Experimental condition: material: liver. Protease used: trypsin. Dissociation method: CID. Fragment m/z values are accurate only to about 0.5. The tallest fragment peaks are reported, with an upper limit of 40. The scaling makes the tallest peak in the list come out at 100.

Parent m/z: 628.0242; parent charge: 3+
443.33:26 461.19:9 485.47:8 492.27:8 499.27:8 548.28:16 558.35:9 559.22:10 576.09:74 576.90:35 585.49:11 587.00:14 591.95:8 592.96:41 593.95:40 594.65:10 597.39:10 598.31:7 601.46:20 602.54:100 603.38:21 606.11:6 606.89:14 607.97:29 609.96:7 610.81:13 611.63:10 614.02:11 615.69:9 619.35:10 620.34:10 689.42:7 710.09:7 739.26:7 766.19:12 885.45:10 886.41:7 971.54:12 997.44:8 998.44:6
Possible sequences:
* AGHFDKEIVPVLVSSRK (good, 90%)
Modifications: none | Formula: C85H140N24O24 | Calculated mass: 1881.0472 Da | Bond coverage: 6 of 16 | Order not shown by the fragments: A1-G2, H3-K6, E7-V9, V13-K17
Annotation: 576.09 is y5; 689.42 is y6; 885.45 is y8; 443.33 is y8^2; 614.02 is y11^2; 585.49 is y15^3; 997.44 is b9; 499.27 is b9^2; 548.28 is b10^2; 597.39 is b11^2; 558.35 is y5-H2O; 576.90 is y5 13C; 886.41 is y8 13C